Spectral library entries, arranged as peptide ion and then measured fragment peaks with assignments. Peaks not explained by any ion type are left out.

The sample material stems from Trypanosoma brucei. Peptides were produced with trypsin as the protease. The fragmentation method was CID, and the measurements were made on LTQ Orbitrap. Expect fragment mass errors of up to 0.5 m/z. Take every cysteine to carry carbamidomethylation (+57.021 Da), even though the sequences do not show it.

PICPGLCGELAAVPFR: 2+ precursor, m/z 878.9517
1387.75/360 (y13+ M+1);
1386.82/999 (y13+);
1120.68/71 (y10+ M+1);
1119.51/88 (y10+);
1097.48/48 (b10+);
984.49/54 (b9+);
959.63/103 (y9+);
870.15/60 (p-H2O++);
798.50/44 (b7+);
773.82/294 (y7+ or y14++);
765.01/269 (y14-H2O++);
693.93/192 (y13++);
660.35/91 (y6+);
589.49/119 (y5+);
518.52/112 (y4+);
420.32/58 (y3+ M+1);
419.37/408 (y3+);
371.21/195 (b3+)
Assignment confidence: almost certain, 99%

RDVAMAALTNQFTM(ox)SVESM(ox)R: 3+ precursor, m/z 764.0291
1361.68/56 (y11+);
1058.44/125 (b19++ or y19-H2O++);
973.57/90 (y8+ M+1);
972.50/167 (y8+);
941.21/168 (b17++);
877.32/111 (b16++);
871.39/85 (y7+);
868.18/129 (b16-H2O++);
829.48/58 (b8+ M+1);
828.59/92 (b8+);
827.60/44 (b15++);
731.74/999 (y12++);
725.19/77 (y6+ M+1);
724.25/220 (y6+);
722.92/143 (y12-H2O++);
715.35/87 (b7+);
710.33/60 (b13++);
660.08/135 (b12++);
637.28/42 (y5+);
586.42/108 (b11++);
538.20/423 (y4+);
465.46/84 (b9++);
410.09/49 (y3+ M+1);
409.20/293 (y3+)
Assignment confidence: almost certain, 99%

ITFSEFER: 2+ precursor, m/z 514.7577
916.45/40 (y7+ M+1);
915.46/115 (y7+);
815.43/259 (y6+ M+1);
814.37/999 (y6+);
796.34/26 (y6-H2O+);
668.39/65 (y5+ M+1);
667.22/158 (y5+);
581.24/16 (y4+ M+1);
580.26/73 (y4+);
560.28/29 (b5-H2O+);
505.95/322 (p-H2O++);
452.24/15 (y3+ M+1);
451.28/60 (y3+);
450.25/16 (b4+ M+1);
449.23/42 (b4+);
407.86/88 (y6++);
344.14/39 (b3-H2O+);
304.02/35 (y2+);
215.14/126 (b2+);
187.14/69 (a2+)
Assignment confidence: almost certain, 99%

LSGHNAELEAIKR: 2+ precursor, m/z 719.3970
1264.66/129 (b12+ M+1);
1263.54/357 (b12+);
1135.60/213 (b11+);
1044.58/406 (y9+ M+1);
1043.47/513 (y9+);
952.46/94 (b9+ M+1);
951.60/225 (b9+);
930.72/255 (y8+ M+1);
929.61/503 (y8+);
859.64/186 (y7+ M+1);
858.58/309 (y7+);
805.35/106 (b8-NH3+);
710.67/383 (p-H2O++);
692.30/250 (b7-NH3+);
663.08/431 (y12++);
619.46/999 (y11++);
616.38/301 (y5+);
591.16/832 (y10++);
563.15/112 (b6-NH3+);
509.18/222 (b5+);
487.36/329 (y4+);
367.23/178 (a4+);
303.37/176 (y2+)
Assignment confidence: almost certain, 99%

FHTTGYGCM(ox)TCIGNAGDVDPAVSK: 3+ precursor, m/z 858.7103
1242.56/118 (y13+);
1171.13/537 (b22++);
1129.43/728 (y12+);
1121.94/154 (b21++);
1072.74/138 (y11+);
1037.64/725 (b19++);
979.90/289 (b18++);
970.85/256 (b18-H2O++);
958.41/381 (y10+);
934.79/148 (y18++);
930.26/303 (b17++);
888.45/133 (y9+ M+1);
887.51/695 (y9+);
844.53/999 (b15++);
835.50/626 (b15-H2O++);
830.42/186 (y8+);
723.59/219 (b12++);
716.42/137 (y7+ M+1);
715.28/421 (y7+);
714.35/410 (b12-H2O++);
616.39/320 (y6+);
502.41/202 (y5+ M+1);
501.32/703 (y5+)
Assignment confidence: almost certain, 99%

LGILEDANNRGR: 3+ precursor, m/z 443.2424
608.05/524 (y11++);
579.34/394 (y10++);
523.00/999 (y9++);
466.44/396 (y8++);
413.77/145 (b8++);
401.97/112 (y7++);
397.16/37 (b4+);
386.72/207 (y10+++)
Assignment confidence: almost certain, 99%